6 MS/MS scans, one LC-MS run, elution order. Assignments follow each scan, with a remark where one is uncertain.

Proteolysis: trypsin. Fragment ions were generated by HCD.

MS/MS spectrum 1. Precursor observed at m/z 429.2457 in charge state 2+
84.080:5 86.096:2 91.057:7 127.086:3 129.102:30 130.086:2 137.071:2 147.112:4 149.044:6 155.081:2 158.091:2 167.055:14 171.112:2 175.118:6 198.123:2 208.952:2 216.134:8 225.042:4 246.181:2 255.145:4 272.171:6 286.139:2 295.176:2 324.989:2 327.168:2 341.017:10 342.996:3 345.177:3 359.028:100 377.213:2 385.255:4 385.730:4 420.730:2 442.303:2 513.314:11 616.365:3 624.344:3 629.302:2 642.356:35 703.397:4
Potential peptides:
  SKEQLPR (confidence 90%)
Fragment assignments: 84.08 immonium K-17, 86.10 immonium L/I, 158.09 y1-17, 175.12 y1, 198.12 b2-18, 216.13 b2, 255.15 y2-17, 272.17 y2, 327.17 b3-18, 345.18 b3, 377.21 y6-17^2, 385.26 y3, 385.73 y6^2, 420.73 precursor-17^2, 513.31 y4, 624.34 y5-18, 642.36 y5

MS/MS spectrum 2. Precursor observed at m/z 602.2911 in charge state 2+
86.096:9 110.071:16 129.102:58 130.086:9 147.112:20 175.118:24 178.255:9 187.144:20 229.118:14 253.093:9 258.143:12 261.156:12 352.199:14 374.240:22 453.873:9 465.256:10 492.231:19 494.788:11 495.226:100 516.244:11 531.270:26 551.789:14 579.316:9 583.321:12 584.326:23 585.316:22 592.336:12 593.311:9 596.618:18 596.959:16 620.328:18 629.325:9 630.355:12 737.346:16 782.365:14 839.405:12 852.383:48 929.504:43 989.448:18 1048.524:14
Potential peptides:
  TLHDDNAYVR (confidence 75%)
Fragment assignments: 86.10 immonium L/I, 110.07 immonium H, 175.12 y1, 187.14 a2, 352.20 b3, 495.23 y8^2, 737.35 y6, 852.38 y7, 989.45 y8

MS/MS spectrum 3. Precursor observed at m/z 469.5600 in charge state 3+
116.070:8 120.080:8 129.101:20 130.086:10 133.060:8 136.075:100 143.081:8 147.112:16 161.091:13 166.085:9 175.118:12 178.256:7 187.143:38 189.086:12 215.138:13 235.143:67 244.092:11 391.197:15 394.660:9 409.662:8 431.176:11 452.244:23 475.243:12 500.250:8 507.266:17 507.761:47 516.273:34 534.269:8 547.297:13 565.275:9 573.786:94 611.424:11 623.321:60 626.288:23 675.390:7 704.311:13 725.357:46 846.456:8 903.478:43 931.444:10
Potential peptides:
  STSTVNLNN[+0.9840]HYR (confidence 35%)
  STSTVNLN[+0.9840]NHYR (confidence 25%)
The peaks do not settle the modification site.
Fragment assignments, taking the likeliest candidate: 136.08 immonium Y, 161.09 a2, 175.12 y1, 189.09 b2, 475.24 y3, 704.31 y5, 931.44 y7

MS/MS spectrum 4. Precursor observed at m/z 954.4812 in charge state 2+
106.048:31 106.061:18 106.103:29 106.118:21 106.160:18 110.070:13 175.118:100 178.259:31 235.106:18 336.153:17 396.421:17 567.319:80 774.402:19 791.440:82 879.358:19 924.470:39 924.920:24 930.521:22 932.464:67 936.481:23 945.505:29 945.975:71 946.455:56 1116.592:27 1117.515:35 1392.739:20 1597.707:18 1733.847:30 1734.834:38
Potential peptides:
  SFTYFEWRPTPAIHR (confidence 85%)
Fragment assignments: 110.07 immonium H, 175.12 y1, 235.11 b2, 336.15 b3, 567.32 y9^2, 791.44 y7, 930.52 y8-17, 945.98 precursor-17^2, 1116.59 y9-17, 1117.52 b8, 1392.74 y11-17, 1733.85 b14

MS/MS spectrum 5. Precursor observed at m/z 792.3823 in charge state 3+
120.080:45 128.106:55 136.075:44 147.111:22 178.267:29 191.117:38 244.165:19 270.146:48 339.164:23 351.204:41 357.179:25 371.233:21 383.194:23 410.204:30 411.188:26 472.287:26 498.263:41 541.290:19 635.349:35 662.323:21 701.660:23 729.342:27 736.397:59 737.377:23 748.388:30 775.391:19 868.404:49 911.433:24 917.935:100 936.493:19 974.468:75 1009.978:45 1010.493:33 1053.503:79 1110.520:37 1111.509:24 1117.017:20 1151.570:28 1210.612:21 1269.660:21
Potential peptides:
  [+42.0106]-LNSAIVYDRDFQYSYFGFK (confidence 70%)
Fragment assignments: 120.08 immonium F, 128.11 a1, 136.08 immonium Y, 147.11 y1, 270.15 b2, 339.16 b3-18, 351.20 y3, 357.18 b3, 410.20 b4-18, 411.19 b4-17, 498.26 y4, 541.29 b5, 729.34 y11^2, 868.40 y13^2, 911.43 y7, 917.94 y14^2, 974.47 y15^2, 1009.98 y16^2, 1053.50 y17^2, 1110.52 y18^2

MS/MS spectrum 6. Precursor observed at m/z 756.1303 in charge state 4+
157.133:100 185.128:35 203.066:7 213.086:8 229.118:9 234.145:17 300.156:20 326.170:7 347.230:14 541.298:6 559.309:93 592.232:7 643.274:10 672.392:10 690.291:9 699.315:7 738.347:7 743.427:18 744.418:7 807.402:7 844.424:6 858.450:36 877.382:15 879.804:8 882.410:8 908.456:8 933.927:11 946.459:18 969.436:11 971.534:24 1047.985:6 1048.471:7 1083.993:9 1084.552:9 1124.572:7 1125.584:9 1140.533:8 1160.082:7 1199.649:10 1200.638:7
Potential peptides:
  AIDSSQTAGYHVDLTIQDLLDAIPDISK with a sodium ion in place of a proton (+21.982 Da); the site is not settled (confidence 90%)
Fragment assignments: 157.13 a2, 185.13 b2, 203.07 internal-DS, 213.09 internal-PD, 229.12 internal-ID, 234.15 y2, 300.16 b3, 326.17 internal-IPD, 347.23 y3, 541.30 y5-18, 559.31 y5, 672.39 y6, 743.43 y7, 807.40 y22^3, 858.45 y8, 946.46 y26^3, 969.44 b18^2, 971.53 y9, 1124.57 y20^2, 1160.08 y21^2, 1199.65 y11